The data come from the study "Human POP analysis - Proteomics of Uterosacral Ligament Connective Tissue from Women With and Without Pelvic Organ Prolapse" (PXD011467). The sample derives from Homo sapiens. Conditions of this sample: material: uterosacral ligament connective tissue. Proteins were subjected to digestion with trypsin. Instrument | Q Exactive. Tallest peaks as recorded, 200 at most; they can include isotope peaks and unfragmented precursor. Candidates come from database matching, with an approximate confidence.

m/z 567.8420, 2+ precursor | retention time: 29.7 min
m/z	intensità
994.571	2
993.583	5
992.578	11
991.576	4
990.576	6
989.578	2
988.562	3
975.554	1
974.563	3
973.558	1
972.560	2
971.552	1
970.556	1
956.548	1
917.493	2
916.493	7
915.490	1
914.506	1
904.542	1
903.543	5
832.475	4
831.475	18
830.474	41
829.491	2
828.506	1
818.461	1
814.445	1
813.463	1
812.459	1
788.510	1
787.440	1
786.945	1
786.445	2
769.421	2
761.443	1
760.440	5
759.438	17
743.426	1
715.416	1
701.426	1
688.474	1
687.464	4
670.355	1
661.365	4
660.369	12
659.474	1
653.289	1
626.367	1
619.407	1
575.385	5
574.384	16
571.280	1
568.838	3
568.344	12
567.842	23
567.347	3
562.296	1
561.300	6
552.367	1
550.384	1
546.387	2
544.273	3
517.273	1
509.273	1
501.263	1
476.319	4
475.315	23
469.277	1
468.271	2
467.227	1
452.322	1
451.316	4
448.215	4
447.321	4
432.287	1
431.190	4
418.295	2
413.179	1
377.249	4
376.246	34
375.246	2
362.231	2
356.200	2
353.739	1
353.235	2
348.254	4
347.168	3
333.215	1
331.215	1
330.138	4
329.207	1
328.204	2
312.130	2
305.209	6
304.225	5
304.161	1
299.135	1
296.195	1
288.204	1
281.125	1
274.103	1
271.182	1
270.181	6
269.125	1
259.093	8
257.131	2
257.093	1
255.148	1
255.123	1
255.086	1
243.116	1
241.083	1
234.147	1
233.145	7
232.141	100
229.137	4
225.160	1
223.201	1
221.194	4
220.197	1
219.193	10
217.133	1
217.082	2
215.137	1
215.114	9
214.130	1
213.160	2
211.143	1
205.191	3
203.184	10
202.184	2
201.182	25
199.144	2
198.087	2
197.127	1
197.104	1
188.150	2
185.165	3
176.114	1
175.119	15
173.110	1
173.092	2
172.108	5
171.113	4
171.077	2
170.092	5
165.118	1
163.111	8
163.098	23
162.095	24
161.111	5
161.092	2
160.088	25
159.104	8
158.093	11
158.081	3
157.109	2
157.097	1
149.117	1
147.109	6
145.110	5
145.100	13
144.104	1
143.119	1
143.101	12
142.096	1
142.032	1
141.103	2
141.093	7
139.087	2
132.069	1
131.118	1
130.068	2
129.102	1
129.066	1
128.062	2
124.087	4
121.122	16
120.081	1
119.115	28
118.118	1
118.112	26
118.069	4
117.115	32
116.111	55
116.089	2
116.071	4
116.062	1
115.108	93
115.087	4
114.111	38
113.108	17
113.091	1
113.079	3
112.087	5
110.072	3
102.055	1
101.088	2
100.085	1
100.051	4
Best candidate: (itraq8)-AVVITDGR, probability 0.99
Monoisotopic mass: 1133.6711 Da
Precursor mass error: -1.5 ppm
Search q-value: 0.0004
Protein: Collagen alpha-2(VI) chain (COL6A2, P12110)
Protein positions: 727-734
Neutral mass: 1133.669 Da
Cleavage: one end was not made by the enzyme
Assignments:
* 175.12 = y1 +R
* 232.14 = y2 +G
* 347.17 = y3 +D
* 448.22 = y4 +T
* 561.30 = y5 +I
* 660.37 = y6 +V
* 759.44 = y7 +V
* 376.25 = b1 +(itraq8)-A
* 475.32 = b2 +V
* 574.38 = b3 +V
* 687.46 = b4 +I
* 788.51 = b5 +T
* 903.54 = b6 +D
* 157.11 = y1-H2O
* 158.09 = y1-NH3
* 214.13 = y2-H2O
* 215.11 = y2-NH3
* 330.14 = y3-NH3
* 431.19 = y4-NH3
* 544.27 = y5-NH3
* 348.25 = a1
* 447.32 = a2
* 546.39 = a3
* 659.47 = a4
* 567.84 = prec++
* 185.17 = VI-CO internal
* 197.13 = IT-H2O internal
* 199.14 = VV internal
* 213.16 = VI internal
* 215.14 = IT internal
* 217.08 = TD internal
* 274.10 = TDG internal
* 112.09 = imm(R-NH3)
* 113.11 = reporter ion
* 114.11 = reporter ion
* 115.11 = reporter ion
* 116.11 = reporter ion
* 117.12 = reporter ion
* 118.11 = reporter ion
* 118.12 = reporter ion
* 119.12 = reporter ion
* 121.12 = reporter ion
* 113.09 = imm(R-NH3) iso1
* 233.15 = y2 iso1
* 234.15 = y2 iso2
* 377.25 = b1 iso1
* 476.32 = b2 iso1
* 568.34 = prec++ iso1
* 575.39 = b3 iso1
* 760.44 = y7 iso1
* 761.44 = y7 iso2
* 904.54 = b6 iso1